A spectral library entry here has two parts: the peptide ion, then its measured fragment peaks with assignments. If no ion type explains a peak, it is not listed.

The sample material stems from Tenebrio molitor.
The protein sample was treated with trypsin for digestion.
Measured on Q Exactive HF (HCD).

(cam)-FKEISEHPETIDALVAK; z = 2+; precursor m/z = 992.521
Peak: 110.071 / 0.26 <immonium H>
Peak: 120.081 / 0.65 <immonium F>
Peak: 129.102 / 1.00 <y1-H2O>
Peak: 147.113 / 0.70 <y1>
Peak: 177.102 / 0.62 <a1>
Peak: 218.150 / 0.51 <y2>
Peak: 300.155 / 0.36 <int(IDA)>
Peak: 317.219 / 0.28 <y3>
Peak: 333.193 / 0.37 <b2>
Peak: 371.232 / 0.30 <int(KEI)>
Peak: 462.232 / 0.30 <b3>
Peak: 575.319 / 0.31 <b4>
Peak: 742.361 / 0.35 <b12²⁺>
Peak: 777.873 / 0.54 <b13²⁺>
Peak: 834.418 / 0.26 <b14²⁺>
Peak: 890.486 / 0.27 <y16²⁺>
Peak: 928.456 / 0.48 <b7>
Peak: 1056.591 / 0.73 <y10>
Peak: 1193.643 / 0.29 <y11>
Conf.: 85%

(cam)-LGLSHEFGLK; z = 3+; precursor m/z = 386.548
Peak: 110.072 / 0.12 <immonium H>
Peak: 120.081 / 0.38 <immonium F>
Peak: 129.102 / 0.29 <y1-H2O>
Peak: 130.086 / 0.19 <y1-NH3>
Peak: 143.118 / 1.00 <a1>
Peak: 147.113 / 0.24 <y1>
Peak: 171.113 / 0.08 <b1>
Peak: 173.129 / 0.25 <int(LS-CO)>
Peak: 183.114 / 0.04 <int(LS-H2O)>
Peak: 200.140 / 0.03 <a2>
Peak: 201.124 / 0.08 <int(LS)>
Peak: 225.098 / 0.05 <int(SH)>
Peak: 228.135 / 0.03 <b2>
Peak: 260.197 / 0.05 <y2>
Peak: 317.220 / 0.04 <y3>
Peak: 341.221 / 0.03 <b3>
Peak: 354.141 / 0.04 <int(SHE)>
Peak: 365.698 / 0.10 <y6²⁺>
Peak: 409.214 / 0.19 <y7²⁺>
Peak: 464.287 / 0.07 <y4>
Peak: 465.757 / 0.03 <y8²⁺>
Peak: 494.266 / 0.05 <y9²⁺>
Peak: 575.322 / 0.03 <y5-H2O>
Peak: 593.333 / 0.08 <y5>
Peak: 730.388 / 0.05 <y6>
Peak: 817.422 / 0.10 <y7>
Conf.: 85%

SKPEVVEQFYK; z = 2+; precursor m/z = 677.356
Peak: 120.081 / 0.12 <immonium F>
Peak: 129.102 / 1.00 <y1-H2O>
Peak: 130.087 / 0.10 <y1-NH3>
Peak: 136.076 / 0.19 <immonium Y>
Peak: 147.113 / 0.18 <y1>
Peak: 198.123 / 0.05 <b2-H2O>
Peak: 199.107 / 0.10 <b2-NH3>
Peak: 216.134 / 0.13 <b2>
Peak: 310.176 / 0.04 <y2>
Peak: 326.173 / 0.08 <int(PEV)>
Peak: 425.237 / 0.04 <int(PEVV)>
Peak: 569.794 / 0.12 <y9²⁺>
Peak: 585.308 / 0.06 <y4>
Peak: 682.339 / 0.05 <int(PEVVEQ)>
Peak: 714.348 / 0.08 <y5>
Peak: 813.414 / 0.11 <y6>
Peak: 912.486 / 0.16 <y7>
Peak: 1041.524 / 0.08 <y8>
Peak: 1138.580 / 0.27 <y9>
Conf.: 99%

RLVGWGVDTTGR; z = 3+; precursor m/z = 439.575
Peak: 159.091 / 0.30 <immonium W>
Peak: 175.119 / 0.43 <y1>
Peak: 333.188 / 0.18 <y3>
Peak: 426.280 / 0.20 <b4>
Peak: 434.237 / 0.48 <y4>
Peak: 531.248 / 0.20 <y5-H2O>
Peak: 549.263 / 0.94 <y5>
Peak: 641.392 / 0.23 <a6>
Peak: 669.385 / 1.00 <b6>
Peak: 705.349 / 0.13 <y7>
Conf.: 99%